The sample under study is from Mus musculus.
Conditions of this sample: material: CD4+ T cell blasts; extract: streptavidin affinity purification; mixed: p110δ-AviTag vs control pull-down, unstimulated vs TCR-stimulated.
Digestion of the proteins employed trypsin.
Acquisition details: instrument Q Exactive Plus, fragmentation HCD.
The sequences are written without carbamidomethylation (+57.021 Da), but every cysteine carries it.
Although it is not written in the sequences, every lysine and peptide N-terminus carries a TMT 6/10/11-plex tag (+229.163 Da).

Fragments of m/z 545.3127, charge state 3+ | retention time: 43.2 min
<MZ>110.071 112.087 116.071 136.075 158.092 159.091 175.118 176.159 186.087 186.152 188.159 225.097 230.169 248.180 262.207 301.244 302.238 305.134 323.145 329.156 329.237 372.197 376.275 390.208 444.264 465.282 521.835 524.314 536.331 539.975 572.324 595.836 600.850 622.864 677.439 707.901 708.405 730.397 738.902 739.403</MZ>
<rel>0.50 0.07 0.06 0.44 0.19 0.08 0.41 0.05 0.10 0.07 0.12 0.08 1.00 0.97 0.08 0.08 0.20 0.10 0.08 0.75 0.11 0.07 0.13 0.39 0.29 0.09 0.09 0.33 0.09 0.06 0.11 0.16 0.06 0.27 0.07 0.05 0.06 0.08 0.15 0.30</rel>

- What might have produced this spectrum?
  1. VDQLKSDQSR, high, 99%

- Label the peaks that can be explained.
  * 112.087 = immonium R-NH3
* 158.092 = y1-NH3
* 175.118 = y1
* 230.169 = tag ion
* 301.244 = a1
* 329.237 = b1
* 372.197 = y3-H2O
* 390.208 = y3
* 444.264 = b2
* 521.835 = b5 2+
* 572.324 = b3
* 595.836 = y8 2+
* 622.864 = b7 2+